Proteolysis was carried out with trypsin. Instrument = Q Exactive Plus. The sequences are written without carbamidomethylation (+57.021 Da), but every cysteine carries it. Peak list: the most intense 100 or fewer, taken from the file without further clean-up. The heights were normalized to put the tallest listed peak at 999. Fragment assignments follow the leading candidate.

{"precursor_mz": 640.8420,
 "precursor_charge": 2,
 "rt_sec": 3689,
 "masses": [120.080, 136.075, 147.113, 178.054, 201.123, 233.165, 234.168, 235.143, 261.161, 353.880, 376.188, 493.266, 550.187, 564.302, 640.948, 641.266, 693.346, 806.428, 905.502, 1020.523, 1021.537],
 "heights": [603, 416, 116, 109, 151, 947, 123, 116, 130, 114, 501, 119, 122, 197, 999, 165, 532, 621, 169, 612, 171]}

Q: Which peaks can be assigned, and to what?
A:
imm. F 120.080
y1 147.113
y2-NH3 201.123
a2 233.165
a2 M+1 234.168
b2 261.161
b3 376.188
y5 493.266
y6 564.302
y7 693.346
y8 806.428
y9 905.502
y10 1020.523

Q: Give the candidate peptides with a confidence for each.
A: {"LFDVLEATSSAK": "99%"}

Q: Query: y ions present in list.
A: y1, y5, y6, y7, y8, y9 and y10.

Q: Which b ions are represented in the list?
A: b2 and b3.

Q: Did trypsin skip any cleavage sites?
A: No site was missed.